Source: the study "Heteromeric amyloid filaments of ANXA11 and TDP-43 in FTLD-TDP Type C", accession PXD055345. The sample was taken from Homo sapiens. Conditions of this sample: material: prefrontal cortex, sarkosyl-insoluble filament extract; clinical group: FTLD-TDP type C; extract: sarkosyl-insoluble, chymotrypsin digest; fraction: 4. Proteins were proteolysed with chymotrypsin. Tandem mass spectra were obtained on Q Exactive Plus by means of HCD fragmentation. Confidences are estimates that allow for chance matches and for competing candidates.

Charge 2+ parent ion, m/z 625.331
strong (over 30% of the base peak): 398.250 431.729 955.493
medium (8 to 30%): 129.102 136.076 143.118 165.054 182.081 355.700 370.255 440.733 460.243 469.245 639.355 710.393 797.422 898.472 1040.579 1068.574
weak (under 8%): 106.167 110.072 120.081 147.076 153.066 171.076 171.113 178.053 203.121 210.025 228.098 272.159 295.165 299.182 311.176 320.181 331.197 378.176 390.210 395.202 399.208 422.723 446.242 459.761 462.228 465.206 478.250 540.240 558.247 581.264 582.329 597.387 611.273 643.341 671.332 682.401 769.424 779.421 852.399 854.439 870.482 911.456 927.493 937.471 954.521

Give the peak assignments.
y(1) +Y 182.081 | y(2) +I 295.165 | b(3) +RAA 299.182 | b(4) +V 398.250 | b(6) +PS 582.329 | b(7) +G 639.355 | b(7)²⁺ 320.181 | b(8) +A 710.393 | b(8)²⁺ 355.700 | b(9) +S 797.422 | b(10) +T 898.472 | b(11) +G 955.493 | b(11)²⁺ 478.250 | b(12) +I 1068.574 | b(7)-H2O²⁺ 311.176 | b(9)-H2O 779.421 | b(9)-H2O²⁺ 390.210 | b(10)-H2O²⁺ 440.733 | b(11)-H2O²⁺ 469.245 | a(4) 370.255 | a(8) 682.401 | a(9) 769.424 | a(10) 870.482 | a(11) 927.493 | a(12) 1040.579 | int. AV-CO 143.118 | int. AV 171.113 | int. TGI 272.159 | imm(Y) 136.076

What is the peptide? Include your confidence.
* RAAVPSGASTGIY [very strong, 99%]

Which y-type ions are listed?
y1 and y2.

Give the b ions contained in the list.
b3, b4, b6, b7, b8, b9, b10, b11 and b12.

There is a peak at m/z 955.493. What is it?
What appears at m/z 955.493 is b(11), namely the first 11 residues (RAAVPSGASTG), charge 1+.

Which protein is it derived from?
Gamma-enolase (ENO2, P09104), residues 32 to 44 (not unique: other genes encoding it, 2).